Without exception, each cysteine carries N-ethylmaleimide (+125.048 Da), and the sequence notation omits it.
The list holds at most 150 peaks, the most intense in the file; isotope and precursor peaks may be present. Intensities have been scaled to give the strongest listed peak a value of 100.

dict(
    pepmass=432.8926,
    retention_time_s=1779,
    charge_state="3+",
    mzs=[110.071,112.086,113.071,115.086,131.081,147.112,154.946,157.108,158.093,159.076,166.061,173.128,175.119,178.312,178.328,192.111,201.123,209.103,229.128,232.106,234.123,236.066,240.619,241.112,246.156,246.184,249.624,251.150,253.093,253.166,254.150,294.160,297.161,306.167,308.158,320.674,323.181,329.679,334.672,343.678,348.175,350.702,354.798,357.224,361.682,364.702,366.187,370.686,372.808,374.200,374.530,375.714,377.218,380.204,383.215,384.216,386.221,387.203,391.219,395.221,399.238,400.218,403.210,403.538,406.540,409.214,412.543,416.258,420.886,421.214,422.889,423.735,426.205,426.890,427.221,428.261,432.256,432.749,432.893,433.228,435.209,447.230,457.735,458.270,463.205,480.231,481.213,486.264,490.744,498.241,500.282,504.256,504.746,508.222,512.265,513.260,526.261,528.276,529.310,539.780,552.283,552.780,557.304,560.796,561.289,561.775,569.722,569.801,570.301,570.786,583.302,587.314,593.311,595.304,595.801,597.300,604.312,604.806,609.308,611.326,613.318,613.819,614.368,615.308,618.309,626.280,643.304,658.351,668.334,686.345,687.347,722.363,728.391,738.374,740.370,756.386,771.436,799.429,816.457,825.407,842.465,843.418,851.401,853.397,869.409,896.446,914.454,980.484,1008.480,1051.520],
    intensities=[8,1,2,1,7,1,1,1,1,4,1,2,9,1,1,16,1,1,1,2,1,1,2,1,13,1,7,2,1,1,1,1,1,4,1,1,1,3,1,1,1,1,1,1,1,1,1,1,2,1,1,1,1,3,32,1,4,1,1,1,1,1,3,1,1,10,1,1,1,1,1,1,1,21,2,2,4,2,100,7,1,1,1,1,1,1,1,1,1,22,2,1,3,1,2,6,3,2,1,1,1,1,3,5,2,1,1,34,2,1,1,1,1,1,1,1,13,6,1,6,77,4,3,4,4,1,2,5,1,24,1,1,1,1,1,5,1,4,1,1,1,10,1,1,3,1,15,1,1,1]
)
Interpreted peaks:
m/z 432.893: precursor+++
m/z 613.318: y10++
m/z 569.801: y9++
m/z 383.215: y3
m/z 686.345: b6
m/z 498.241: y4
m/z 426.890: precursor-H2O+++
m/z 192.111: y3++
m/z 914.454: b8
m/z 604.312: y10-H2O++
m/z 246.156: y2
m/z 409.214: y10+++
m/z 175.119: y1
m/z 110.071: immonium H
m/z 131.081: a2
m/z 249.624: y4++
m/z 433.228: precursor+++ isotope
m/z 513.260: y8++
m/z 604.806: y10-NH3++
m/z 611.326: y5
m/z 560.796: y9-H2O++
m/z 658.351: a6
m/z 306.167: y5++
m/z 613.819: y10++ isotope
m/z 799.429: b7
m/z 159.076: b2
m/z 557.304: b5
m/z 504.746: y8-NH3++
m/z 869.409: y7
m/z 526.261: b9++
m/z 380.204: y9+++
m/z 528.276: int. LREE
m/z 561.289: y9-NH3++
m/z 173.128: int. SL-CO
m/z 427.221: precursor-H2O+++ isotope
m/z 570.301: y9++ isotope
m/z 240.619: y4-H2O++
m/z 428.261: b4
m/z 343.678: b6++
m/z 529.310: a5
m/z 740.370: y6
m/z 366.187: y3-NH3
m/z 481.213: y4-NH3
m/z 297.161: y5-H2O++
m/z 851.401: y7-H2O
m/z 771.436: a7
m/z 1051.520: b9
m/z 334.672: b6-H2O++
m/z 201.123: int. SL
m/z 357.224: int. SLR
m/z 486.264: int. SLRE
m/z 361.682: y6-H2O++
m/z 480.231: y4-H2O
m/z 722.363: y6-H2O
m/z 504.256: y8-H2O++
m/z 593.311: y5-H2O
m/z 253.093: int. DH
m/z 896.446: b8-H2O
m/z 209.103: int. HA
m/z 457.735: b8++
m/z 668.334: b6-H2O
m/z 229.128: y2-NH3
m/z 254.150: b3-H2O
m/z 1008.480: y8-NH3
m/z 561.775: b10++
m/z 426.205: y7-H2O++
m/z 158.093: y1-NH3
m/z 112.086: immonium R-NH3
m/z 687.347: b6 isotope
m/z 157.108: y1-H2O
m/z 370.686: y6++
m/z 399.238: int. LRE
m/z 400.218: b7++
m/z 384.216: y3 isotope
m/z 241.112: y4-NH3++
m/z 435.209: y7++
Best hit: ASLREELDHAR, high, 99%
Bonds covered: 10 of 10; Measured neutral mass: 1295.656 Da; Order not shown by the fragments: none

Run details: The study covers Yarrowia lipolytica and Rhodotorula toruloides. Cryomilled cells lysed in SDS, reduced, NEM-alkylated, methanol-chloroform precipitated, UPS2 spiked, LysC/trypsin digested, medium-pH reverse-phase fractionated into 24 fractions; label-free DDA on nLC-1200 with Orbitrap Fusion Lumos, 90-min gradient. The sample: strain: IFO0880; material: cells; method: label-free data-dependent acquisition, Orbitrap Fusion Lumos. Proteins were digested with trypsin. The fragmentation method was HCD.